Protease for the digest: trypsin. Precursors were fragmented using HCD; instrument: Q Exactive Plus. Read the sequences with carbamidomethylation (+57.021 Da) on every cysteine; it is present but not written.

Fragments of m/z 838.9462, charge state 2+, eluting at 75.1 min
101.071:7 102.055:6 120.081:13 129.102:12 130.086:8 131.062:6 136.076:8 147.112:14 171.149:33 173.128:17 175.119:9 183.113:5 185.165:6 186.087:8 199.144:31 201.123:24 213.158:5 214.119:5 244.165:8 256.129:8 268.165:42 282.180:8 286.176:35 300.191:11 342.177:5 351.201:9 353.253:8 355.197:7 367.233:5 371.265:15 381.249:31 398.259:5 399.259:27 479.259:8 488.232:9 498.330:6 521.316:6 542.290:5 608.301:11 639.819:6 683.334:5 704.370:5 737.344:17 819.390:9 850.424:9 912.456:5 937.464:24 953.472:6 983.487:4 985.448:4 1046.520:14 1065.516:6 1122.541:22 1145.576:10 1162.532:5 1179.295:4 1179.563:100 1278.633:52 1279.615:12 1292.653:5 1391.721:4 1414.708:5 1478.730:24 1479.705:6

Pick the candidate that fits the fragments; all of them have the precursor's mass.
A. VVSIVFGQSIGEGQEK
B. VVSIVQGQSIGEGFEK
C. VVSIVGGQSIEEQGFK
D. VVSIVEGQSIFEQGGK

Choice C, VVSIVGGQSIEEQGFK. Matched b and y ions: 11 for A, 10 for B, 18 for C and 10 for D.

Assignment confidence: very strong, 99%
Assigned peaks: {"y_1": 147.11, "y_3": 351.20, "y_4": 479.26, "y_5": 608.30, "y_6": 737.34, "y_7": 850.42, "y_8": 937.46, "y_9": 1065.52, "y_10": 1122.54, "y_11": 1179.56, "y_12": 1278.63, "y_12^2": 639.82, "y_13": 1391.72, "y_14": 1478.73, "b_2": 199.14, "b_3": 286.18, "b_4": 399.26, "b_5": 498.33, "y_1-H2O": 129.10, "y_1-NH3": 130.09, "y_11-NH3": 1162.53, "b_3-H2O": 268.17, "b_4-H2O": 381.25, "a_2": 171.15, "a_4": 371.27, "internal SI-CO": 173.13, "internal SI-H2O": 183.11, "internal IV-CO": 185.17, "internal GQ": 186.09, "internal SI": 201.12, "internal IV": 213.16, "internal VSI-H2O": 282.18, "internal VSI": 300.19, "internal VGGQ": 342.18, "Q immonium": 101.07, "E immonium": 102.06, "F immonium": 120.08}
Probably co-isolated: AAAGNFVNLDSSLGGQR (2+), giving y_1 175.12, b_3 214.12, y_7 704.37, y_8 819.39, y_10 1046.52, y_12 1292.65